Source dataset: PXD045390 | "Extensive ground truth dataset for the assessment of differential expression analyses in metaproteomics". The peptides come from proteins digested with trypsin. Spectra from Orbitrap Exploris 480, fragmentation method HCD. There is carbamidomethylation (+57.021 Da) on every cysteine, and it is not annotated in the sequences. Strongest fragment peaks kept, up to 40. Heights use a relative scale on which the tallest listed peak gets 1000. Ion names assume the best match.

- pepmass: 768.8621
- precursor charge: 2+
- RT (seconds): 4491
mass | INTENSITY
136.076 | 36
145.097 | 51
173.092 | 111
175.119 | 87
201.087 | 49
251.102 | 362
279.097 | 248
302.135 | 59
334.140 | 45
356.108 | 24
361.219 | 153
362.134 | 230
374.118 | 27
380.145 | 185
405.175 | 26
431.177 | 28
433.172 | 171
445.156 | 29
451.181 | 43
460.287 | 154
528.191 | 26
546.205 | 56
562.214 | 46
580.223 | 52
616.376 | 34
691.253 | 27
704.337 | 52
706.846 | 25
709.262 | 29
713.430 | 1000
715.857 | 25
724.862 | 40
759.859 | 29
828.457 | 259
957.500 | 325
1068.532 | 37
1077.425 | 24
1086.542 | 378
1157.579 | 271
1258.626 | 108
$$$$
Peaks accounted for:
immonium Y	136.076
TA-CO internal	145.097
TA internal	173.092
y(1)	175.119
AE internal	201.087
a(2)	251.102
b(2)	279.097
TAE internal	302.135
EED-H2O internal	356.108
y(3)	361.219
b(3)-H2O	362.134
EED internal	374.118
b(3)	380.145
TAEE internal	431.177
b(4)-H2O	433.172
AEED internal	445.156
b(4)	451.181
y(4)	460.287
b(5)-H2O	562.214
b(5)	580.223
y(6)	616.376
b(6)-H2O	691.253
b(6)	709.262
y(7)	713.430
precursor-H2O^2+	759.859
y(8)	828.457
y(9)	957.500
y(10)-H2O	1068.532
y(10)	1086.542
y(11)	1157.579
y(12)	1258.626
Likeliest peptide: DYTAEEDPGVVSVR
Reliability: 0.99
Monoisotopic mass: 1535.7104 Da | Explained intensity: 94% | Cleavages seen: 10 of 13 | Stretches of unproven order: D1-Y2, G9-V10, S12-V13